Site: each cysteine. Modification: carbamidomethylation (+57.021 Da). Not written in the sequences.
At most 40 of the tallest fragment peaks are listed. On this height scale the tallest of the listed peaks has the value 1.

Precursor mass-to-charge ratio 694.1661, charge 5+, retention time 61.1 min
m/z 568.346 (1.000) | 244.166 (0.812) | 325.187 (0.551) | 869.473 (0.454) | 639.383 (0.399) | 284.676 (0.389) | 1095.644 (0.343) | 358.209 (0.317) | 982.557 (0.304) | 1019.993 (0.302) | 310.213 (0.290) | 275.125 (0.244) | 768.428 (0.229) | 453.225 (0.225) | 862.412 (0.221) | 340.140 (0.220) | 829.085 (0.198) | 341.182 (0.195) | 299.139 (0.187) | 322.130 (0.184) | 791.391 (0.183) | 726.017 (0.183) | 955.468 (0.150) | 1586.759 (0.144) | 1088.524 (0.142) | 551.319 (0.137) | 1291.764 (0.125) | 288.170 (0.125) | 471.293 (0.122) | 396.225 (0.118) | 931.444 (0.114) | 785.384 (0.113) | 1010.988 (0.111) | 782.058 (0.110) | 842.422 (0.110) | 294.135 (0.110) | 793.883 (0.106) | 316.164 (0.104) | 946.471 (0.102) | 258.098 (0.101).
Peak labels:
| m/z | ion |
|---|---|
| 568.346 | y5 |
| 244.166 | y2 |
| 325.187 | int. PLN |
| 869.473 | y8 |
| 639.383 | y6 |
| 284.676 | y5++ |
| 1095.644 | y10 |
| 358.209 | y3 |
| 982.557 | y9 |
| 1019.993 | b16++ |
| 310.213 | int. PVL |
| 275.125 | int. HH |
| 768.428 | y7 |
| 453.225 | b3 |
| 340.140 | int. W(+15.99)H |
| 829.085 | b20+++ |
| 341.182 | y3-NH3 |
| 791.391 | b19+++ |
| 726.017 | b17+++ |
| 955.468 | b15++ |
| 1088.524 | b17++ |
| 551.319 | y5-NH3 |
| 1291.764 | y12 |
| 288.170 | a2 |
| 471.293 | y4 |
| 396.225 | int. APLN |
| 1010.988 | b16-H2O++ |
| 842.422 | b13++ |
| 316.164 | b2 |
| 946.471 | b15-H2O++ |
Top hit: IW(+15.99)HHTFYNELRVAPEEHPVLLTEAPLNPK
Certainty: likely

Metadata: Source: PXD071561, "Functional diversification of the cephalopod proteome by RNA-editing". Organism: Doryteuthis pealeii. The sample was digested using trypsin. Instrument = Orbitrap Exploris 480; fragmentation = HCD.